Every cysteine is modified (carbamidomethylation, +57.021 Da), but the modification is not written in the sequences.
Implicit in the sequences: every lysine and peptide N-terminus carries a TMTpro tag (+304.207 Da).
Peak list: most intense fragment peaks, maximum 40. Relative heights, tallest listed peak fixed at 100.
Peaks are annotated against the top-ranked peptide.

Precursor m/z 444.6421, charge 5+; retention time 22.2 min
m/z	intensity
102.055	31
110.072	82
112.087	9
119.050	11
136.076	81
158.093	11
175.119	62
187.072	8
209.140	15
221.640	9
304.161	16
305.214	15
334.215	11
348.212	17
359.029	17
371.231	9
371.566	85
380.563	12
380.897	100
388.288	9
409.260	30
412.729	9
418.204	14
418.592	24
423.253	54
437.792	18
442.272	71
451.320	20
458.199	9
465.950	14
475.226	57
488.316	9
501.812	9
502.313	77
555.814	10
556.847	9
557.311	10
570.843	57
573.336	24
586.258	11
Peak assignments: 175.119 = y1; 304.161 = y2; 418.204 = y3; 475.226 = y4; 442.272 = b1; 221.640 = b1^2; 437.792 = b2^2; 502.313 = b3^2; 570.843 = b4^2; 380.897 = b4^3; 418.592 = b5^3; 465.950 = b7^3; 158.093 = y1-17; 458.199 = y4-17; 586.258 = y5-18; 187.072 = internal-GE; 102.055 = immonium E; 110.072 = immonium H; 112.087 = immonium R-17; 136.076 = immonium Y; 305.214 = whole tag
Suggested sequence: HKEHIAAYGEGNER (confidence 99%)
Elemental formula: C84[13C]14H153N25[15N]4O29; Calculated monoisotopic mass: 2218.1740 Da; Share of listed intensity explained: 68%; Backbone bonds with an ion: 10 of 13; Precursor neutral mass: 2218.174 Da; Order not fixed by the main ion series: Y8-E10

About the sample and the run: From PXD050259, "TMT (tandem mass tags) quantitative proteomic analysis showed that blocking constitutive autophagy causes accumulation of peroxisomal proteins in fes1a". The biological source of the sample is Arabidopsis thaliana. Sample details: material: seedlings; medium: MS solid medium. Protease: trypsin. For these measurements the instrument was Q Exactive HF and fragmentation was done by HCD.